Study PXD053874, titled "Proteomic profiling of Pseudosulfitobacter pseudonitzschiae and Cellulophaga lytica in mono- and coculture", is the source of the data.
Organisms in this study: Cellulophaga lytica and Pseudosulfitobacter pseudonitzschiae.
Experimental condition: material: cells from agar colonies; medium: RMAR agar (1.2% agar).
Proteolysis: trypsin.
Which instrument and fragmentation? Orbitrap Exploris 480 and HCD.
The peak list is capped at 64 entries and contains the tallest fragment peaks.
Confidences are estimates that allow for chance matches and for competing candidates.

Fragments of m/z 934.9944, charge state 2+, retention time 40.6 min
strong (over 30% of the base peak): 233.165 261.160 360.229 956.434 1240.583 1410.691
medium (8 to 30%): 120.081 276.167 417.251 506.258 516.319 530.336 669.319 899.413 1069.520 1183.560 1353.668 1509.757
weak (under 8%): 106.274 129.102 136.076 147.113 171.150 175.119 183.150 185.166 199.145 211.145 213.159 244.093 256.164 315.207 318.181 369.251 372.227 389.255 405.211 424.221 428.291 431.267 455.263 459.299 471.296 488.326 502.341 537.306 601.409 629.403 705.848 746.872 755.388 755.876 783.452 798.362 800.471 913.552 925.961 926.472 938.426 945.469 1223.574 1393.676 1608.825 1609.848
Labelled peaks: imm(F) = 120.08, imm(Y) = 136.08, int. VV-CO = 171.15, y1 = 175.12, int. LV-CO = 185.17, int. VV = 199.15, int. LV = 213.16, a2 = 233.17, int. VVG = 256.16, b2 = 261.16, y2 = 276.17, b3 = 360.23, int. LVVG = 369.25, y3 = 405.21, b4 = 459.30, a5 = 488.33, y4 = 506.26, b5 = 516.32, a6 = 601.41, b6 = 629.40, y5 = 669.32, y13^2 = 705.85, y14-NH3^2 = 746.87, y14^2 = 755.39, y6 = 798.36, b8 = 800.47, y7 = 899.41, b9 = 913.55, precursor-NH3^2 = 926.47, y8-H2O = 938.43, y8 = 956.43, y9 = 1069.52, y10 = 1183.56, y11 = 1240.58, y12 = 1353.67, y13 = 1410.69, y14 = 1509.76, y15 = 1608.83
First choice: FLVVGLGNIGTEYTETR (0.99)
PTMs: none
Intensity explained: 84%
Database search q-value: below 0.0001